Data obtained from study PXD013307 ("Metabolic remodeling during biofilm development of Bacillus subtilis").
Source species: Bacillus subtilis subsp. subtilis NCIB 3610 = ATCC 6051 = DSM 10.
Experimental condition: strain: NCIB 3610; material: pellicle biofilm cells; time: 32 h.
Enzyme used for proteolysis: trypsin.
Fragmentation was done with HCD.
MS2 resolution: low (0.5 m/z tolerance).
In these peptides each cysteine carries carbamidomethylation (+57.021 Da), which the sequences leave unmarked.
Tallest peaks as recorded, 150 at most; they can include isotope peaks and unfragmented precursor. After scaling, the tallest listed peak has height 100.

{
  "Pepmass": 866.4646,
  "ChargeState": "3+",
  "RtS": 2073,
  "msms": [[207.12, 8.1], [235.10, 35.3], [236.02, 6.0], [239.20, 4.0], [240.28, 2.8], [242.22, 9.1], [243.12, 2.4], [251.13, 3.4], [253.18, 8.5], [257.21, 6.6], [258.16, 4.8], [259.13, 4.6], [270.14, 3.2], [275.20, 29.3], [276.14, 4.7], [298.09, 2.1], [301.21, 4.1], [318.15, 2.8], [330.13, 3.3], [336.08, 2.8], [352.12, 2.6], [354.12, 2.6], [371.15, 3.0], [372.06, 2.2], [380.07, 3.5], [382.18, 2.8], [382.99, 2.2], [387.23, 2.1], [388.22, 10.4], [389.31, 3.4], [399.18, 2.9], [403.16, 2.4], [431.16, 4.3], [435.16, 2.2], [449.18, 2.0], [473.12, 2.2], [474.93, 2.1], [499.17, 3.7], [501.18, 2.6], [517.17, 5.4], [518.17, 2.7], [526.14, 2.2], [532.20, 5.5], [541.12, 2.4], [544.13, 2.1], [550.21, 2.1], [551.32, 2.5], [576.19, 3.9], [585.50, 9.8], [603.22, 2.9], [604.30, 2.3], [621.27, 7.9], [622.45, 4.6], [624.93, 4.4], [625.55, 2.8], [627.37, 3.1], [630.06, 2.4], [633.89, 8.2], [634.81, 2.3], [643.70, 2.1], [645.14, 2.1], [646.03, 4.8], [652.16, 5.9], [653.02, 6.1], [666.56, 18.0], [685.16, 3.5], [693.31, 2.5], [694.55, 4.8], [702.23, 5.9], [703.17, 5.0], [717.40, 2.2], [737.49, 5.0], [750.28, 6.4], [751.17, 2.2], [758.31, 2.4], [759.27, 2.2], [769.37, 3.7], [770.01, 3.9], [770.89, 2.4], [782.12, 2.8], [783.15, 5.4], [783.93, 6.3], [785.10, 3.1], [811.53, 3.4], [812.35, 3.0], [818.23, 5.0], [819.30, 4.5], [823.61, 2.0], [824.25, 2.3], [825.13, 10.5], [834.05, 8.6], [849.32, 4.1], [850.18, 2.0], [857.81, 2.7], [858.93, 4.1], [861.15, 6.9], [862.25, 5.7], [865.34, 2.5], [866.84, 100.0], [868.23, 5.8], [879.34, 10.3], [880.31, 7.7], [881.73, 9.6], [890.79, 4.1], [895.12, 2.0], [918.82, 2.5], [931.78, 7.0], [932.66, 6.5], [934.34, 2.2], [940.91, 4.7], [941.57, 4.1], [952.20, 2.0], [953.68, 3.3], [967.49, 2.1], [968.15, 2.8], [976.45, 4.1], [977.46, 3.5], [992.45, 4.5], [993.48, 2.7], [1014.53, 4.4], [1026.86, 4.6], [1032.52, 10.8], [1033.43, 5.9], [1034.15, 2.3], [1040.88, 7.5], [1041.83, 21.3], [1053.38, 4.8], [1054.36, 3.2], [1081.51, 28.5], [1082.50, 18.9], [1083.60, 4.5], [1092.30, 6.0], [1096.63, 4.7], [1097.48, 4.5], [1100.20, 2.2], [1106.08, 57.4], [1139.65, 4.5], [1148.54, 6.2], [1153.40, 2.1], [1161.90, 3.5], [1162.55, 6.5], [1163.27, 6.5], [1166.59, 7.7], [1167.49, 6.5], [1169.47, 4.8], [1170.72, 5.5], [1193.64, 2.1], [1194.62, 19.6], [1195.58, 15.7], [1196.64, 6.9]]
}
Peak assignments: 275.20 y2+ +KK | 388.22 y3+ +I | 717.40 y6+ +AEE | 1032.52 y9+ +TLT | 585.50 y10++ +H | 633.89 y11++ +P | 270.14 b2+ +IR | 399.18 b3+ +E | 603.22 b5+ +FG | 1081.51 b9+ | 1194.62 b10+ +L | 666.56 b11++ +H | 834.05 b14++ +PHT | 940.91 b16++ +LT | 1040.88 b18++ +AE | 1162.55 b20++ +EI | 257.21 y2-H2O+ | 1014.53 y9-H2O+ | 253.18 b2-NH3+ | 825.13 b14-H2O++ | 1096.63 b19-H2O++ | 242.22 a2+ | 1166.59 a10+ | 389.31 y3+ 13C | 1033.43 y9+ 13C | 1082.50 b9+ 13C | 1195.58 b10+ 13C
Putative peptide: IREFGVYSELHPHTLTAEEIKK - very high, 99%
PTMs: none | Elemental formula: C118H185N31O35 | Precursor mass error: +2.7 ppm | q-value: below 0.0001 | Neutral mass: 2596.372 Da | Order not shown by the fragments: I1-R2, F4-G5, V6-E9, L15-T16, A17-E18